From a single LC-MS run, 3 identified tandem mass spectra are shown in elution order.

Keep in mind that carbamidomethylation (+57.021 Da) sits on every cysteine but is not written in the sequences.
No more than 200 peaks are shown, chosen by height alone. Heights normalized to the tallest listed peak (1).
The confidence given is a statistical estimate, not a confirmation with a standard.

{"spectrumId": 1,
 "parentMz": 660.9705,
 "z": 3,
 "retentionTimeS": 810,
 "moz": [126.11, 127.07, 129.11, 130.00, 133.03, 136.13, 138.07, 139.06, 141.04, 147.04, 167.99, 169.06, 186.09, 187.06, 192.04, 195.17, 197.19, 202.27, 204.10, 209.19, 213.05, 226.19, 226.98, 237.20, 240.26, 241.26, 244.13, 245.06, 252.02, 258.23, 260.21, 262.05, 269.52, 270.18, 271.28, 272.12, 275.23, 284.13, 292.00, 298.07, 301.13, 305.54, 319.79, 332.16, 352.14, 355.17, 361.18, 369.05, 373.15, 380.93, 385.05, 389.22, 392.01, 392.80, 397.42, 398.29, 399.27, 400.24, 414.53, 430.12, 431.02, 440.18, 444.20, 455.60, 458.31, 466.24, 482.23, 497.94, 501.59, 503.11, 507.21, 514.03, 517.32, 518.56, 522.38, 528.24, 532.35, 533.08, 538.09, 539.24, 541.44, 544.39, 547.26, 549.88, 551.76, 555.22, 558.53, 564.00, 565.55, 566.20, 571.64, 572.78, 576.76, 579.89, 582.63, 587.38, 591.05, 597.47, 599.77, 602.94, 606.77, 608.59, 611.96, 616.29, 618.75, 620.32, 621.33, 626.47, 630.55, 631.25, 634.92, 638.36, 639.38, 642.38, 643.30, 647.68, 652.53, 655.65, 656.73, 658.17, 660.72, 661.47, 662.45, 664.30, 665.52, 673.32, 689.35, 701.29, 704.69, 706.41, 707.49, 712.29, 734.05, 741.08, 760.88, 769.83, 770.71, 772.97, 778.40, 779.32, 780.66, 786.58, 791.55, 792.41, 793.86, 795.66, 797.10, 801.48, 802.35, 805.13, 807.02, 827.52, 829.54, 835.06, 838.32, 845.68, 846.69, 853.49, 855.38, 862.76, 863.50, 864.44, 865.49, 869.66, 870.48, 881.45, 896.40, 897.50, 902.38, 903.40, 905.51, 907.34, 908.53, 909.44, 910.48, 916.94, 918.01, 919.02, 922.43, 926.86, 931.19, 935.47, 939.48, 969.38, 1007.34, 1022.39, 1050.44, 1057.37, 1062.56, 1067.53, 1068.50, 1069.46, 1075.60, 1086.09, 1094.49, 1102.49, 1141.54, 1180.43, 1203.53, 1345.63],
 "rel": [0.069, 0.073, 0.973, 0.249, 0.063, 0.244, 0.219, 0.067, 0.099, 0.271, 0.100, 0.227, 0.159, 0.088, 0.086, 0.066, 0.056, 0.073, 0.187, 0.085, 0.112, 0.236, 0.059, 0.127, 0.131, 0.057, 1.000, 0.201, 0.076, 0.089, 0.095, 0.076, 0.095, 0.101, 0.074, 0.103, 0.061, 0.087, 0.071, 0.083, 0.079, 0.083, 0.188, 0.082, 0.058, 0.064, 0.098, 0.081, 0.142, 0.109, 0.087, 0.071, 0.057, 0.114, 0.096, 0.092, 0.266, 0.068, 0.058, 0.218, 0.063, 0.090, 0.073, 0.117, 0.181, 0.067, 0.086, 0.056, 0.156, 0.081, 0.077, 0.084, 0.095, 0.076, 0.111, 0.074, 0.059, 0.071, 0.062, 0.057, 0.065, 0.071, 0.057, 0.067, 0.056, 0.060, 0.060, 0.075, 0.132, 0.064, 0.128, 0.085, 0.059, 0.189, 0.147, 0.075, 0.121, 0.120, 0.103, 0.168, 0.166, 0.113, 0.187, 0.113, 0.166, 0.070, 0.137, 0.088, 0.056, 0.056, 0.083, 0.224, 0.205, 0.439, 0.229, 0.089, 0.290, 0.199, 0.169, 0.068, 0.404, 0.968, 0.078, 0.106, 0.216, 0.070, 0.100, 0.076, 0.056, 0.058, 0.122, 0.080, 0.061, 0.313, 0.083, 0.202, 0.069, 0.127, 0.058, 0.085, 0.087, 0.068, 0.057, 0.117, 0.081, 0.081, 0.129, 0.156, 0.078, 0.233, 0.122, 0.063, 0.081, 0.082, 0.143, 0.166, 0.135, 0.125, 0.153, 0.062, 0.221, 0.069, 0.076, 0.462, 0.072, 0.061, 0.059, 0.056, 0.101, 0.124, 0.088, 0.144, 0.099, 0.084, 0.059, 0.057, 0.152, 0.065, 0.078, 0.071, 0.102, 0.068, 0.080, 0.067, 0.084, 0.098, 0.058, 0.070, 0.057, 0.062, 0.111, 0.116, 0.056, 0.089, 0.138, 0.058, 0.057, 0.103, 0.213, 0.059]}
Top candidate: KEDAGHYLCGAHPDGEPK
Estimated confidence: 0.99
Calculated mass: 1979.8796 Da
Order not shown by the fragments: D3-A4, G10-A11, P13-D14, G15-E16
Marked peaks:
129.11: y1-H2O
136.13: immonium Y
147.04: y1
244.13: y2
258.23: b2
319.79: b6(2+)
373.15: y3 or b3
430.12: y4
431.02: y4 M+1
444.20: b4
591.05: y11(2+)
638.36: b6
642.38: y6
643.30: y6 M+1
741.08: y13(2+)
779.32: y7
805.13: y15(2+) or b15(2+)
869.66: b16(2+)
896.40: b8-H2O
907.34: y9
908.53: y9 M+1
918.01: b17(2+) or y17-H2O(2+)
926.86: y17(2+)
1067.53: y10
1180.43: y11

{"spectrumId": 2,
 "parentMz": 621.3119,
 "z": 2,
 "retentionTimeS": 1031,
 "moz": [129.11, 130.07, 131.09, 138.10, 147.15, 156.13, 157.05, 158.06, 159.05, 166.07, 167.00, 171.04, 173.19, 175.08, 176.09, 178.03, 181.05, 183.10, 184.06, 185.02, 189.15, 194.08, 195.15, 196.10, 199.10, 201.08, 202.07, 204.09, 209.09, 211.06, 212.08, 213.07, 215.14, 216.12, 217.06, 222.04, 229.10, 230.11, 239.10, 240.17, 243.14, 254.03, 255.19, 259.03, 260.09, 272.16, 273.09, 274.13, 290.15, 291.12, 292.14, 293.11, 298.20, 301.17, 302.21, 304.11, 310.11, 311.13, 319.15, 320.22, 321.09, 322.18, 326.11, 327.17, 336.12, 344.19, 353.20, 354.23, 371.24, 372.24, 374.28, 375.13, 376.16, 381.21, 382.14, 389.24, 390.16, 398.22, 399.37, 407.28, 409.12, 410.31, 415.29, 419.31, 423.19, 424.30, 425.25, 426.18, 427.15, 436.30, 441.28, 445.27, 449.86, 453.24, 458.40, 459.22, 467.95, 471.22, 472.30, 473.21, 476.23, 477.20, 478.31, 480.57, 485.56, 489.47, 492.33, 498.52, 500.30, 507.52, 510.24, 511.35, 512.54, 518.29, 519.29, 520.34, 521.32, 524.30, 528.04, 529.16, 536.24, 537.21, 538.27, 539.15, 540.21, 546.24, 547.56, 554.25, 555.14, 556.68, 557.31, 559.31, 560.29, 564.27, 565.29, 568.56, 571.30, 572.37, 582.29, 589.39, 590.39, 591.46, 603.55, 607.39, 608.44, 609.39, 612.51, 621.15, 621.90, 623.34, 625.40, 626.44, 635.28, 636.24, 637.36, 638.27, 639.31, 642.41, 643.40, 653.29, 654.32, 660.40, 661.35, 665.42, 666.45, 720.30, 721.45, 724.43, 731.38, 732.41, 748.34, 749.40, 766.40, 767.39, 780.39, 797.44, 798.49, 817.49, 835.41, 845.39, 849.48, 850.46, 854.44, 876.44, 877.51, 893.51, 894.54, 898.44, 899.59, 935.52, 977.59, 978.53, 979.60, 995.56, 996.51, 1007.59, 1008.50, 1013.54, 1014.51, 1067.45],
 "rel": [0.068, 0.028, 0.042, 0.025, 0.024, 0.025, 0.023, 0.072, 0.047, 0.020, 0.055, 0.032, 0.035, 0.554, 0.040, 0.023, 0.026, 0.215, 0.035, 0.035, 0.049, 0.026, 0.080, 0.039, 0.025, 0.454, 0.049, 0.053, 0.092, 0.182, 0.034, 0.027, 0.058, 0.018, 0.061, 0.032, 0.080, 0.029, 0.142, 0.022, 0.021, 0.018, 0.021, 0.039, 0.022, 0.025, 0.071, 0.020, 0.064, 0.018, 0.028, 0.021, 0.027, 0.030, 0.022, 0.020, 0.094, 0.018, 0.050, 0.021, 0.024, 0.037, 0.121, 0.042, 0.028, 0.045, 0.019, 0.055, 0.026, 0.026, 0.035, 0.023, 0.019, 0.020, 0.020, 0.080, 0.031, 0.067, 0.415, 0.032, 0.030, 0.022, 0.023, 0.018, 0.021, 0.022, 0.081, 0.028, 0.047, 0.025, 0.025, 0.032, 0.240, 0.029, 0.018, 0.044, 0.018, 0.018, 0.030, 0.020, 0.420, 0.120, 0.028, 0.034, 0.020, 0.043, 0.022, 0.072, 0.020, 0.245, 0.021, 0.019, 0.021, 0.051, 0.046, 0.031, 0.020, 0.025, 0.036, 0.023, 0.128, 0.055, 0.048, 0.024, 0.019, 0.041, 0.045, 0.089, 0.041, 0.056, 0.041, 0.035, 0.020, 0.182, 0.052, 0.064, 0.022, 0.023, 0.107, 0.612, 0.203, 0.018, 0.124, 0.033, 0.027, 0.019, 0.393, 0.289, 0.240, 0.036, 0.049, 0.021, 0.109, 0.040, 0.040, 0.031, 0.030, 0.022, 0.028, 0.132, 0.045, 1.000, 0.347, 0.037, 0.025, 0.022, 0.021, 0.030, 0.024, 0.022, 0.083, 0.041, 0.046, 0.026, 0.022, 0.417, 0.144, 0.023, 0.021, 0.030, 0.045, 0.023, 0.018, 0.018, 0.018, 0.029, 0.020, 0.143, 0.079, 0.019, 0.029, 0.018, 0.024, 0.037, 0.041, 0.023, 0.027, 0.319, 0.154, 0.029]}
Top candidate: EVDTHAISVDR
Estimated confidence: 0.99
Calculated mass: 1240.6048 Da
Order not shown by the fragments: E1-V2
Marked peaks:
175.08: y1
201.08: a2
211.06: b2-H2O
229.10: b2
290.15: y2
326.11: b3-H2O
344.19: b3
389.24: y3
399.37: y7(2+)
427.15: b4-H2O
445.27: b4
449.86: y8(2+)
476.23: y4
477.20: y4 M+1
507.52: y9(2+)
554.25: a5
564.27: b5-H2O
565.29: b5-H2O M+1
571.30: y5-H2O
582.29: b5
589.39: y5
590.39: y5 M+1
612.51: precursor-H2O(2+)
635.28: b6-H2O
636.24: b6-H2O M+1
642.41: y6-H2O
653.29: b6
654.32: b6 M+1
660.40: y6
661.35: y6 M+1
748.34: b7-H2O
749.40: b7-H2O M+1
766.40: b7
767.39: b7 M+1
797.44: y7
798.49: y7 M+1
835.41: b8-H2O
898.44: y8
899.59: y8 M+1
1013.54: y9
1014.51: y9 M+1
1067.45: b10

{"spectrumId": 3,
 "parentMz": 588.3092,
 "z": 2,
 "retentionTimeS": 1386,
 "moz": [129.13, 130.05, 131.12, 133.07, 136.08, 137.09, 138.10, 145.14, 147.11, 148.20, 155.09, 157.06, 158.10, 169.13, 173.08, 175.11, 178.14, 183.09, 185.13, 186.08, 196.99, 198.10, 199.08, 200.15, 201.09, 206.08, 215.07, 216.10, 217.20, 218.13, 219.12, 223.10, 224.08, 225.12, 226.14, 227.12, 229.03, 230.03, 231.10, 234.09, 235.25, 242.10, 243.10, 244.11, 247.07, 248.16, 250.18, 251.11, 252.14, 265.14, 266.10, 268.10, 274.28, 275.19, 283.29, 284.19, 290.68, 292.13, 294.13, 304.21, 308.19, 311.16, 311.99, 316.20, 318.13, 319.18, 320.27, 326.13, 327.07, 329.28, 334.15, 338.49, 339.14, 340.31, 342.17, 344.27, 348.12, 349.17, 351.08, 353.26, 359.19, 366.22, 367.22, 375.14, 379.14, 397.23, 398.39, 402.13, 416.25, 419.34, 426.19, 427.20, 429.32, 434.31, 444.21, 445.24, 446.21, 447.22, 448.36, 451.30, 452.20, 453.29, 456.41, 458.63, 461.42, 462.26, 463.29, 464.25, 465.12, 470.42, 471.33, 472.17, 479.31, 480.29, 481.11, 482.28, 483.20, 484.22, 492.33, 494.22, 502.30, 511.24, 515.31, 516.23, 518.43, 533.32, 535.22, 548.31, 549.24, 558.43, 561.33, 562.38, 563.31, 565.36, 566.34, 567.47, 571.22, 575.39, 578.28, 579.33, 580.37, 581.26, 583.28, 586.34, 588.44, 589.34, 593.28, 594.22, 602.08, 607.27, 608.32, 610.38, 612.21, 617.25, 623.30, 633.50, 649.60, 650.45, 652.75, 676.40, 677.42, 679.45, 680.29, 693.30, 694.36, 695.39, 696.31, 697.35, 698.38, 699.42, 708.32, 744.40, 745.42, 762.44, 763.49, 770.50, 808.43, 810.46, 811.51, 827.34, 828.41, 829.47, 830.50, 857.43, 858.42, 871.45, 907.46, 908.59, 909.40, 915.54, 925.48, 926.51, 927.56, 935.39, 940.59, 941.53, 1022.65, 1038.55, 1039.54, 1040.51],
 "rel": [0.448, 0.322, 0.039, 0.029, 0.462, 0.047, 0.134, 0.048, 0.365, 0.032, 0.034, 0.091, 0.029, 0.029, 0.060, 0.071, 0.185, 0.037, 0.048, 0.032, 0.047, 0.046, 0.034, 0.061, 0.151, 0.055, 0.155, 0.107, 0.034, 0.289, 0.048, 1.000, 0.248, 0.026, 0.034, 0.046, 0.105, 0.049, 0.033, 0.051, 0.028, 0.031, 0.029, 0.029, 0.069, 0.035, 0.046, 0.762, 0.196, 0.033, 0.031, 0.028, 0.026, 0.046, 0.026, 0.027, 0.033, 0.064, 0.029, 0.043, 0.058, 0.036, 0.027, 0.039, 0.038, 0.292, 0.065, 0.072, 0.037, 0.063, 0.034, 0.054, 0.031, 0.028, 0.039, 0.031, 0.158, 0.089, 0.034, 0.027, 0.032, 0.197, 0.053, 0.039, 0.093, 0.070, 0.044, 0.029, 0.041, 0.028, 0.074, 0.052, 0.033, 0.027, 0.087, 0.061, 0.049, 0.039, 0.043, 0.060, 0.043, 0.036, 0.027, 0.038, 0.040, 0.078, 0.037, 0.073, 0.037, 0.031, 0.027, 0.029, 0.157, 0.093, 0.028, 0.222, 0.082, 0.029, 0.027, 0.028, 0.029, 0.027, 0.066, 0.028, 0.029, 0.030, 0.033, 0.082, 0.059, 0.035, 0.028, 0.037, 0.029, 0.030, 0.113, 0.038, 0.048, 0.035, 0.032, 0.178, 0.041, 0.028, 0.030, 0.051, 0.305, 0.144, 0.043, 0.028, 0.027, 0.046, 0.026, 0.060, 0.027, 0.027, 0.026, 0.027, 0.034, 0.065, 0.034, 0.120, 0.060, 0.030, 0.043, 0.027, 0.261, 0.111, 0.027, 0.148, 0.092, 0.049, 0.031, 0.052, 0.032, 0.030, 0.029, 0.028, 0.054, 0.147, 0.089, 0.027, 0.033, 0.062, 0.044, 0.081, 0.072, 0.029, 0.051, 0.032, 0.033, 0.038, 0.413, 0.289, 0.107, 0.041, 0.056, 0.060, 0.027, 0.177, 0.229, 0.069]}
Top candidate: HLDISQYTAK
Estimated confidence: 0.99
Calculated mass: 1174.5982 Da
Order not shown by the fragments: none
Marked peaks:
129.13: y1-H2O
136.08: immonium Y
147.11: y1
201.09: y2-NH3
218.13: y2
223.10: a2
251.11: b2
319.18: y3
348.12: b3-H2O
366.22: b3
367.22: b3 M+1
451.30: a4
479.31: b4
482.28: y4
483.20: y4 M+1
548.31: b5-H2O
566.34: b5
567.47: b5 M+1
579.33: precursor-H2O(2+)
676.40: b6-H2O
694.36: b6
695.39: b6 M+1
697.35: y6
810.46: y7
811.51: y7 M+1
857.43: b7
907.46: y8-H2O
908.59: y8-H2O M+1
925.48: y8
926.51: y8 M+1
1038.55: y9

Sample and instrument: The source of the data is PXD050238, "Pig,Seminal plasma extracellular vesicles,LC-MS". The sample was taken from Sus scrofa domesticus. Sample details: strain: Yorkshire; material: seminal plasma extracellular vesicles; extract: ultracentrifugation-isolated vesicles, urea lysis, FASP trypsin digest. Digestion protease: trypsin. MS/MS on Orbitrap Fusion, fragmentation by HCD. Fragment masses are of low resolution, good to about 0.5 m/z.